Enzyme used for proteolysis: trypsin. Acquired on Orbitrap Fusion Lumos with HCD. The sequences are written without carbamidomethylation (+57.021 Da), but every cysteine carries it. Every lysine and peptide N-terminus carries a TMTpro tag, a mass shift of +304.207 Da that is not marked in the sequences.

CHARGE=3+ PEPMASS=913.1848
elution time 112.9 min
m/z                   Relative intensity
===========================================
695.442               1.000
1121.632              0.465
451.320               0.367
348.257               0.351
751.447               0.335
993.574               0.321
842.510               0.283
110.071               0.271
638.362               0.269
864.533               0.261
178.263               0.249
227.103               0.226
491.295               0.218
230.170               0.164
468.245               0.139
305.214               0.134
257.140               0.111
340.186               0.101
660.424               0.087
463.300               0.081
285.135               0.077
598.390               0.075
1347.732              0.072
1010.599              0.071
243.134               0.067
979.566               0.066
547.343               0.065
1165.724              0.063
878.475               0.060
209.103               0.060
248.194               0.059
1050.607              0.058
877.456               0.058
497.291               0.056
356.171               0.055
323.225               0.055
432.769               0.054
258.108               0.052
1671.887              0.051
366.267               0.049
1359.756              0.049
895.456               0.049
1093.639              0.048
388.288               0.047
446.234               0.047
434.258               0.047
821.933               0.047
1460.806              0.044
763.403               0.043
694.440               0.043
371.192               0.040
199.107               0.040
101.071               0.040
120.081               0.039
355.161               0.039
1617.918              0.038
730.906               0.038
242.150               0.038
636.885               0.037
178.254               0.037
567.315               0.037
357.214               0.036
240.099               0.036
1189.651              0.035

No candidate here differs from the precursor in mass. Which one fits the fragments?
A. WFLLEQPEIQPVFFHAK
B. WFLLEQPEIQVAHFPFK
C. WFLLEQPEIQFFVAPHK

Option: B; peptide: WFLLEQPEIQVAHFPFK. Count the b and y ions that match: 10 for A, 14 for B and 10 for C.

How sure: near certain
Identified fragments: imm(Q) = 101.071 | imm(H) = 110.071 | imm(F) = 120.081 | PE-CO internal = 199.107 | AH internal = 209.103 | PE internal = 227.103 | EQ-H2O internal = 240.099 | IQ internal = 242.150 | LE internal = 243.134 | HF-CO internal = 257.140 | EQ internal = 258.108 | HF internal = 285.135 | intact tag = 305.214 | PEI internal = 340.186 | EQP internal = 355.161 | AHF internal = 356.171 | LEQ internal = 371.192 | y1 = 451.320 | a1 = 463.300 | LEQP internal = 468.245 | b1 = 491.295 | PEIQV internal = 567.315 | y2 = 598.390 | b2 = 638.362 | y3 = 695.442 | b3 = 751.447 | y4 = 842.510 | b4 = 864.533 | y5 = 979.566 | b5 = 993.574 | y6 = 1050.607 | a6 = 1093.639 | b6 = 1121.632 | b8 = 1347.732 | b9 = 1460.806